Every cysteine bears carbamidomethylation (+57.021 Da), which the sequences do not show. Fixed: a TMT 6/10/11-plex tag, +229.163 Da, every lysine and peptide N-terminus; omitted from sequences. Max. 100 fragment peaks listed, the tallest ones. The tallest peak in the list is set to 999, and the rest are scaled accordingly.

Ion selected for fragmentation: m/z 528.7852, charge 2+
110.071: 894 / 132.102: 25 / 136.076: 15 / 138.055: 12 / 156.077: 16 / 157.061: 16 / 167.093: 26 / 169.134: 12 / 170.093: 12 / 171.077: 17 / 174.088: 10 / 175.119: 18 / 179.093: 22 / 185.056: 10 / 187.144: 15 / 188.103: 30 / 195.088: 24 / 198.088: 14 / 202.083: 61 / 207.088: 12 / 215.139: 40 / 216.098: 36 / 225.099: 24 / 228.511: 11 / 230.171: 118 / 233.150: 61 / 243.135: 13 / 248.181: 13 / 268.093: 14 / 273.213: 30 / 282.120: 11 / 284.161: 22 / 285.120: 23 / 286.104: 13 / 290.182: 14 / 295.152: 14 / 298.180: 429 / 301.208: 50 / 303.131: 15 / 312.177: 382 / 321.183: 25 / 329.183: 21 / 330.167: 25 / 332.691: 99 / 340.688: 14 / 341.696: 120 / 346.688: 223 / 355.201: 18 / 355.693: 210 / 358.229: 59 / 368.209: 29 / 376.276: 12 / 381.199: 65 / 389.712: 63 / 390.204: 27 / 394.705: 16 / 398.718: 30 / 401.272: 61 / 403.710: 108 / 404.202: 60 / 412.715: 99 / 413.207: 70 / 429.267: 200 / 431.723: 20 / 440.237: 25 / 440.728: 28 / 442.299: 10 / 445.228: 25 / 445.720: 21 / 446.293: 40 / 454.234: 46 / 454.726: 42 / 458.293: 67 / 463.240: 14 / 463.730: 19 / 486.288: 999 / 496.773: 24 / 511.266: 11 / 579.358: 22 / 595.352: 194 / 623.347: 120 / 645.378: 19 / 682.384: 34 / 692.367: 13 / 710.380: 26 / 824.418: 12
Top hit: AGAGHSNTL, firm
PTMs: only the fixed ones
Calculated mass: 1055.5563 Da
Error: -0.4 ppm
Share of listed intensity explained: 74%
Cleavages seen: 8 of 8
From protein: Pyruvate kinase 1 (CDC19, P00549)
Location: 487-495
Order taken from the database: none
Labelled peaks:
imm(H)	110.071
y1	132.102
internal GH-CO	167.093
internal SN-CO	174.088
internal NT-CO	188.103
internal GH	195.088
internal NT-H2O	198.088
internal SN	202.083
internal HS-H2O	207.088
y2-H2O	215.139
internal NT	216.098
internal HS	225.099
whole tag	230.171
y2	233.150
a1	273.213
internal GHS	282.120
internal SNT-H2O	285.120
b1	301.208
internal SNT	303.131
b5++	312.177
y3-H2O	329.183
y3-NH3	330.167
b6-H2O++	346.688
b6++	355.693
b2	358.229
a3	401.272
b7-H2O++	403.710
b7-NH3++	404.202
b7++	412.715
b3	429.267
b8-H2O++	454.234
b8-NH3++	454.726
a4	458.293
b8++	463.240
b4	486.288
a5	595.352
b5	623.347
a6	682.384
b6-H2O	692.367
b6	710.380
b7	824.418

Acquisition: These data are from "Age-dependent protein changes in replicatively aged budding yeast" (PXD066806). The biological material was derived from Saccharomyces cerevisiae. Conditions of this sample: strain: BY4743 (diploid); material: isolated nuclei. Enzyme: trypsin. What were the spectra measured on? Q Exactive.